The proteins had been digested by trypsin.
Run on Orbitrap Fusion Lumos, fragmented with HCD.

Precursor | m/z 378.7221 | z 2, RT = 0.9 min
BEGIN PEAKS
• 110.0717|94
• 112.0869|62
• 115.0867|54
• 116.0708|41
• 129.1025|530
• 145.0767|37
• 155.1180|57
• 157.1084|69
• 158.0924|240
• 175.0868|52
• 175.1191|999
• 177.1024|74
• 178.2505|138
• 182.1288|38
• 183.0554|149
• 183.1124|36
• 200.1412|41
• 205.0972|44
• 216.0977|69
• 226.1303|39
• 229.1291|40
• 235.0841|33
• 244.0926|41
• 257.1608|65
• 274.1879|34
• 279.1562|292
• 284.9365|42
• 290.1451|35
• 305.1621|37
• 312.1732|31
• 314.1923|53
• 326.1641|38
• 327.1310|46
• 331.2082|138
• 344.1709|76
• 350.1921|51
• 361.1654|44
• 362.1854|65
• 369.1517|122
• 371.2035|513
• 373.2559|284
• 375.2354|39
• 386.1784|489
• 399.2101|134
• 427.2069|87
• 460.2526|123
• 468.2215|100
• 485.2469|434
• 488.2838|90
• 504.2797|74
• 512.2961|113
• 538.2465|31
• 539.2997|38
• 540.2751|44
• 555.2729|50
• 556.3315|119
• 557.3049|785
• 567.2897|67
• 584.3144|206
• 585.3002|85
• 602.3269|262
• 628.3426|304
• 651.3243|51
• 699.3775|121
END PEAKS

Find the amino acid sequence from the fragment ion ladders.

The neutral mass of the precursor (m/z 378.7221, 2+) is 755.430 Da.

y ladder from the C-terminus, baseline water + proton = 19.018:
y1 175.1191: +156.1013 = R
y2 274.1879: +99.0688 = V
y3 331.2082: +57.0203 = G
y4 460.2526: +129.0444 = E
y5 557.3049: +97.0523 = P
y6 628.3426: +71.0377 = A
Step from the last y ion to MH+: 128.09 = K

The match is KAPEGVR (calculated mass 755.429 Da).

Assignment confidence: very high
Peaks accounted for:
ion	m/z
R-NH3 immonium	112.0869
y1-H2O	157.1084
y1-NH3	158.0924
y1	175.1191
b2-H2O	182.1288
b2-NH3	183.1124
b2	200.1412
y2-NH3	257.1608
y2	274.1879
y5^2	279.1562
y3	331.2082
y4	460.2526
y5-H2O	539.2997
y5-NH3	540.2751
y5	557.3049
y6	628.3426